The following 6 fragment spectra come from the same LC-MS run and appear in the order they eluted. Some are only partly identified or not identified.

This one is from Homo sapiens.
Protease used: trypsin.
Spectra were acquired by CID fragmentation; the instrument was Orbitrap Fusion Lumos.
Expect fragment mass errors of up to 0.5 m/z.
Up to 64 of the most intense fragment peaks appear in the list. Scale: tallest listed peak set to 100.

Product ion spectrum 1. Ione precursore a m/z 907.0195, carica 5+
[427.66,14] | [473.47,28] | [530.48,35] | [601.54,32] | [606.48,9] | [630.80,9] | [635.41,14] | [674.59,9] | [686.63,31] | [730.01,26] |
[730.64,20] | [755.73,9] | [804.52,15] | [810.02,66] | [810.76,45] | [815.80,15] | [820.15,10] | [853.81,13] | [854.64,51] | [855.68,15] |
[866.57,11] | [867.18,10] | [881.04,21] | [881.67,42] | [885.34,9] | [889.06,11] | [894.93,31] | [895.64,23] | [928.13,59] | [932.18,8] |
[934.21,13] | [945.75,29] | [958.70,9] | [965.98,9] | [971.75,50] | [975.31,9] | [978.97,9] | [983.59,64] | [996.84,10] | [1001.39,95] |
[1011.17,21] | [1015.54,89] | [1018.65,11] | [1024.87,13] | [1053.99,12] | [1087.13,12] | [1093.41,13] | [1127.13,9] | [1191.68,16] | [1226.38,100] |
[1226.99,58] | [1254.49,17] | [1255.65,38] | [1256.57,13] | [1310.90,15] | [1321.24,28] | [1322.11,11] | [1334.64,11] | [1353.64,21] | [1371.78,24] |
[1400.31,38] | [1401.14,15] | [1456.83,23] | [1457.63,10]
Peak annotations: 473.47: y2+ +PK(+229.16), 530.48: y3+ +G, 601.54: y4+ +A, 854.64: y7+ +PGV, 606.48: y8++ +K(+229.16), 686.63: y9++ +C(+57.02), 730.01: y10++ +S, 810.02: y11++ +C(+57.02), 866.57: y12++ +L, 945.75: y14++ +TG, 1011.17: y15++ +M, 635.41: b4+, 1254.49: b9+, 932.18: b15++, 1127.13: b18++ +DDC(+57.02), 1191.68: b19++ +E, 1255.65: b20++ +Q, 1321.24: b21++ +M, 1400.31: b23++ +TG, 1456.83: b24++ +L, 1226.38: b28+++, 1353.64: b33+++, 1371.78: b22++ or y9+, 855.68: y7+ isotope
Interpretation: (+229.16)-SGC(+57.02)TPC(+57.02)SC(+57.02)DPQGAVRDDC(+57.02)EQMTGLC(+57.02)SC(+57.02)K(+229.16)PGVAGPK(+229.16) at M+1, firm
Cleavages seen: 16 of 34
Source protein: Agrin (AGRN, O00468)
Location: 842-876

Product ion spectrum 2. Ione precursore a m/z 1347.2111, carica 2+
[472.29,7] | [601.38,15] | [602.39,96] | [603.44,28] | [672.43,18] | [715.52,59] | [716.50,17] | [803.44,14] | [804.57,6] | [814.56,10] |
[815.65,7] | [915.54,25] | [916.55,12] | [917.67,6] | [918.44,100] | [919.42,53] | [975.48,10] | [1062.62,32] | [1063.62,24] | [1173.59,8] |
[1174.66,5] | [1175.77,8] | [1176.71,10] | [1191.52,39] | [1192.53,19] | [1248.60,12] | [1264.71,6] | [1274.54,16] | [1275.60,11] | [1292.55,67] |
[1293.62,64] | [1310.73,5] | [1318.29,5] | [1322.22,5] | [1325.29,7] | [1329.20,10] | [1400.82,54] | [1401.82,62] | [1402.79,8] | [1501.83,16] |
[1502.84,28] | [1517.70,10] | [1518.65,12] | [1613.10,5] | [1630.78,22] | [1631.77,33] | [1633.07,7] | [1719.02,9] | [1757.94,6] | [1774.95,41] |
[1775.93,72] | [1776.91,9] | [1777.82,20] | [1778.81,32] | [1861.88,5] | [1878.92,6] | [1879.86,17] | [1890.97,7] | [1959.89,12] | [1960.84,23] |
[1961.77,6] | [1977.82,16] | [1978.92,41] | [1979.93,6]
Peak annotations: 602.39: y3+ +PEK(+229.16), 715.52: y4+ +L, 814.56: y5+ +V, 915.54: y6+ +T, 1062.62: y7+ +F, 1400.82: y10+ +PQL, 1501.83: y11+ +T, 1774.95: y14+ +GSE, 472.29: b2+ +(+229.16)-IE, 601.38: b3+ +E, 672.43: b4+ +A, 803.44: b5+ +M, 918.44: b6+ +D, 975.48: b7+ +G, 1191.52: b9+ +SE, 1292.55: b10+ +T, 1517.70: b12+ +PQ, 1630.78: b13+ +L, 1777.82: b14+ +F, 1878.92: b15+ +T, 1977.82: b16+ +V, 1757.94: y14-NH3+, 1173.59: b9-H2O+, 1274.54: b10-H2O+, 1861.88: b15-NH3+, 1959.89: b16-H2O+, 1960.84: b16-NH3+, 1264.71: a10+, 1175.77: y8+ or y19++, 603.44: y3+ isotope, 716.50: y4+ isotope, 804.57: b5+ isotope, 916.55: y6+ isotope, 919.42: b6+ isotope, 1063.62: y7+ isotope, 1174.66: b9-H2O+ isotope, 1192.53: b9+ isotope, 1275.60: b10-H2O+ isotope, 1293.62: b10+ isotope, 1961.77: b16-NH3+ isotope
Interpretation: (+229.16)-IEEAMDGSETPQLFTVLPEK(+229.16) at M+1, good
Cleavages seen: 14 of 19
Source protein: Splicing factor 3B subunit 2 (SF3B2, Q13435)
Location: 771-790

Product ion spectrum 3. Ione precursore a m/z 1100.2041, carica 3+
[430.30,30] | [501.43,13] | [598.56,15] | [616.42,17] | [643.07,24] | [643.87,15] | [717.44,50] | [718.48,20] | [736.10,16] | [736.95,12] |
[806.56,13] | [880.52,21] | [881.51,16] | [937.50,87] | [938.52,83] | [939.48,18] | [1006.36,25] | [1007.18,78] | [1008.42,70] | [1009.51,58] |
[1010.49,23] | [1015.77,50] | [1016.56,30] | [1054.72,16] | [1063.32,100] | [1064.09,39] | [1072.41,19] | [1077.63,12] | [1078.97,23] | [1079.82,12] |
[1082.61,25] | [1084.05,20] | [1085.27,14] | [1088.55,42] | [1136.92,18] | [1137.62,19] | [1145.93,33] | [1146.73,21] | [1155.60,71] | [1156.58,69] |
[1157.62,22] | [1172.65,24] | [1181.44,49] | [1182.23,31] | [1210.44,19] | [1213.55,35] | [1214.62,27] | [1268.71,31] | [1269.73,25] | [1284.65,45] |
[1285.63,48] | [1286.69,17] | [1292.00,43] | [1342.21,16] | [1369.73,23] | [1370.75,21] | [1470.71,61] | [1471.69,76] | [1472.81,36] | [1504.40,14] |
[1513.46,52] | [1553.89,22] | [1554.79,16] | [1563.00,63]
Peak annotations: 501.43: y4+, 616.42: y5+ +D, 717.44: y6+ +T, 880.52: y7+ +Y, 937.50: y8+ +G, 1155.60: y10+ +FA, 1268.71: y11+ +L, 1369.73: y12+ +T, 430.30: b2+ +(+229.16)-AE, 1285.63: b10+, 1471.69: b11+ +W, 1015.77: b17++, 1072.41: b18++ +L, 1145.93: b19++ +F, 1181.44: b20++ +A, 1210.44: b21++ +G, 1292.00: b22++ +Y, 1342.21: b23++ +T, 1513.46: b26++ +DNL, 1563.00: b27++ +V, 1172.65: b20-H2O++, 1504.40: b26-H2O++, 1553.89: b27-H2O++, 1007.18: b17-H2O++ or y18++, 718.48: y6+ isotope, 1269.73: y11+ isotope, 1286.69: b10+ isotope, 1370.75: y12+ isotope, 1472.81: b11+ isotope
Interpretation: (+229.16)-AEPPQ(+0.98)C(+57.02)TSLAWSADGQTLFAGYTDNLVR, tentative; (+229.16)-AEPPQC(+57.02)TSLAWSADGQTLFAGYTDNLVR at M+1, speculative; (+229.16)-AEPPQC(+57.02)TSLAWSADGQ(+0.98)TLFAGYTDNLVR, speculative
Source protein: Small ribosomal subunit protein RACK1 (RACK1, P63244)
Location: 281-308

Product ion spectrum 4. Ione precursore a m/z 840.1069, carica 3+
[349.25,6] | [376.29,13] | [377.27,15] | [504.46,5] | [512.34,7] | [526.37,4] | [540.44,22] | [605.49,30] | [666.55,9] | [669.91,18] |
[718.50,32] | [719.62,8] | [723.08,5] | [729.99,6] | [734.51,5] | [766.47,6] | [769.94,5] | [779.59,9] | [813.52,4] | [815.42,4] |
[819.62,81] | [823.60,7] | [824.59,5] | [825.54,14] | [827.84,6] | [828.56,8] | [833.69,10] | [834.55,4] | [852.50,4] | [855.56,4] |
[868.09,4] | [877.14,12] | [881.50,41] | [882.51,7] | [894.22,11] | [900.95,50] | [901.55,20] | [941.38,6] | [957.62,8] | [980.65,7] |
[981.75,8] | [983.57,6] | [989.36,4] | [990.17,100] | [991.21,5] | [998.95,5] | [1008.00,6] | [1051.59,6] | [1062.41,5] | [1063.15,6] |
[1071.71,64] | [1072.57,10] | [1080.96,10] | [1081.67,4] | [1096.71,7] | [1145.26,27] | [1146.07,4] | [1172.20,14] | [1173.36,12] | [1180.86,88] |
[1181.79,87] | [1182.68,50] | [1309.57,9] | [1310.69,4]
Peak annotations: no assignments
Interpretation: none found

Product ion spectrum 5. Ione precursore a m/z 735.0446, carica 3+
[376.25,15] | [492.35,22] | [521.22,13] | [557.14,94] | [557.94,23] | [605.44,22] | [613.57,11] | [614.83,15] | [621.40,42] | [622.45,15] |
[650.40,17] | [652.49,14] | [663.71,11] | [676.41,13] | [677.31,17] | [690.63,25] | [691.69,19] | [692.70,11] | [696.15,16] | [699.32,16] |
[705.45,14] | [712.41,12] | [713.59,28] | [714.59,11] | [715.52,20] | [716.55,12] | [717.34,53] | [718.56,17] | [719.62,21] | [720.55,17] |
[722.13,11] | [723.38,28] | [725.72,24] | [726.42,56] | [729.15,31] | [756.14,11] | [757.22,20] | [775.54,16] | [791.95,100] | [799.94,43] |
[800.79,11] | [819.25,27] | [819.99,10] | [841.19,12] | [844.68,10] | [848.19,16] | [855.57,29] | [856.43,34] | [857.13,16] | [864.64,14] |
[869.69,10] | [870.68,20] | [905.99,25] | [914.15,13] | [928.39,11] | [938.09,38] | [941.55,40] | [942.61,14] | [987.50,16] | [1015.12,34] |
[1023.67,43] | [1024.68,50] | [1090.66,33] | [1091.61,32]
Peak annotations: 492.35: y4+, 621.40: y5+ +E, 557.14: y9++, 614.83: y10++ +D, 650.40: y11++ +A, 799.94: y14++ +VSL, 864.64: y15++ +E, 938.09: y16++ +F, 605.44: b3+ +(+229.16)-VFE, 1090.66: b8+, 723.38: b11++ +LQN, 791.95: b12++ +D(+21.98), 856.43: b13++ +E, 905.99: b14++ +V, 941.55: b15++ +A, 1015.12: b16++ +F, 376.25: y3-NH3+, 729.15: precursor-H2O+++, 622.45: y5+ isotope
Interpretation: (+229.16)-VFEVSLADLQNDEVAFR with a sodium ion in place of a proton (+21.982 Da); the site is not settled, good
Source protein: Small ribosomal subunit protein eS1 (RPS3A, P61247)
Location: 66-82

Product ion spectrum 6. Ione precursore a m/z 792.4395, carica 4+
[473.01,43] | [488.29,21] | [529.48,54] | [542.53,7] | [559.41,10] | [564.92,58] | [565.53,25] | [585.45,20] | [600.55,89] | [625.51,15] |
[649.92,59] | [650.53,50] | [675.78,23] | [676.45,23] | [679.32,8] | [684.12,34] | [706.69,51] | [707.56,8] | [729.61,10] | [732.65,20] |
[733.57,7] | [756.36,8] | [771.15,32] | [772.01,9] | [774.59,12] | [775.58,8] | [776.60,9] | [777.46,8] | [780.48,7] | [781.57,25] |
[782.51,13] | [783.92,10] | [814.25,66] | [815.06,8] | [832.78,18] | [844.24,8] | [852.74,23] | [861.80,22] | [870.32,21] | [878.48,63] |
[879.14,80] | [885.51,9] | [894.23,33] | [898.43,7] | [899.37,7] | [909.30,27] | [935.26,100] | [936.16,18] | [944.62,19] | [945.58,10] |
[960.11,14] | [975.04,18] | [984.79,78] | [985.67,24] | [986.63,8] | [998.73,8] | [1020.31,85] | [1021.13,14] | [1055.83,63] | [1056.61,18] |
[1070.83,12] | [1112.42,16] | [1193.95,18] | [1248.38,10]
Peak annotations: 488.29: y5+, 559.41: y6+ +A, 625.51: y12++, 732.65: y14++ +LT, 814.25: y15++ +Y, 878.48: y16++ +E, 935.26: y17++ +L, 984.79: y18++ +V, 1020.31: y19++ +A, 1055.83: y20++ +A, 1112.42: y21++ +L, 1193.95: y22++ +Y, 585.45: b5+, 781.57: b7+ +PV, 944.62: b8+ +Y, 771.15: b14++, 852.74: b15++ +Y, 909.30: b16++ +L, 1248.38: b22++, 782.51: b7+ isotope, 945.58: b8+ isotope
Interpretation: (+229.16)-VGAGAPVYLAAVLEYLTAEILELAGNAAR and a sodium ion in place of a proton (+21.982 Da), position not fixed by the fragments, good